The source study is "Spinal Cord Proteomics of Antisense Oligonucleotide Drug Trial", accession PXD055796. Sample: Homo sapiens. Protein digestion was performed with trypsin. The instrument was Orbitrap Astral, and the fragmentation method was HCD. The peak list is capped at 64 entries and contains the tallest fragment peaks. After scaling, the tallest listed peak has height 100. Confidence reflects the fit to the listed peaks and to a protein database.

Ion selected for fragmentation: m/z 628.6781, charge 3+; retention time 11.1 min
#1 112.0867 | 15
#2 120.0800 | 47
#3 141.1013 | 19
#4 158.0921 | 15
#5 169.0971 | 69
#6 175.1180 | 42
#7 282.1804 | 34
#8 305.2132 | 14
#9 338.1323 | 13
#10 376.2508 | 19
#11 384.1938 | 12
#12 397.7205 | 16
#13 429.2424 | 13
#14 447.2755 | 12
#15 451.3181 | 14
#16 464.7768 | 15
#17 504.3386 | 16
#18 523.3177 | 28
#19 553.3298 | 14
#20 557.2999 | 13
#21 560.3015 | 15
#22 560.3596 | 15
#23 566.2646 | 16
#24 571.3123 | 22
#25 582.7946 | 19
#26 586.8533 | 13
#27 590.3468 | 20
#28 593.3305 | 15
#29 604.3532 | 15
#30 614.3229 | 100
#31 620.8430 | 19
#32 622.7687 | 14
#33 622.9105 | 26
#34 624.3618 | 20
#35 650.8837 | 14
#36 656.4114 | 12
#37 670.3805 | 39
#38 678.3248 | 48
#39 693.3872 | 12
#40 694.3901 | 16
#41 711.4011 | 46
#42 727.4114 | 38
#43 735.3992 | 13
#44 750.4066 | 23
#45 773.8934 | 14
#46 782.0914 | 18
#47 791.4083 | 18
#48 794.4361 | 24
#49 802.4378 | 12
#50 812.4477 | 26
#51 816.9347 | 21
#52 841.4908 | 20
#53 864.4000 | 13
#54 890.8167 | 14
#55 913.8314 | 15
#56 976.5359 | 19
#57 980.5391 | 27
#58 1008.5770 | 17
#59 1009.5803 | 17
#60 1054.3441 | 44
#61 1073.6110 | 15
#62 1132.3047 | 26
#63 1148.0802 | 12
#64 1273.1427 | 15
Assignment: (+304.21)-AFTSTPALLGLM(+15.99)ADR [99%]
Calculated monoisotopic mass: 1883.0147 Da; Bonds covered: 9 of 14; Observed mass: 1883.012 Da
Ion assignments: 112.0867 is imm. R-NH3; 120.0800 is imm. F; 158.0921 is y1-NH3; 175.1180 is y1; 282.1804 is int PAL; 305.2132 is cleaved tag; 376.2508 is b1; 523.3177 is b2; 614.3229 is y6-CH4SO; 624.3618 is b3; 678.3248 is y6; 693.3872 is b4-H2O; 711.4011 is b4; 727.4114 is y7-CH4SO; 791.4083 is y7; 794.4361 is b5-H2O; 812.4477 is b5; 980.5391 is b7; 1008.5770 is y10-CH4SO; 1009.5803 is y10-CH4SO+i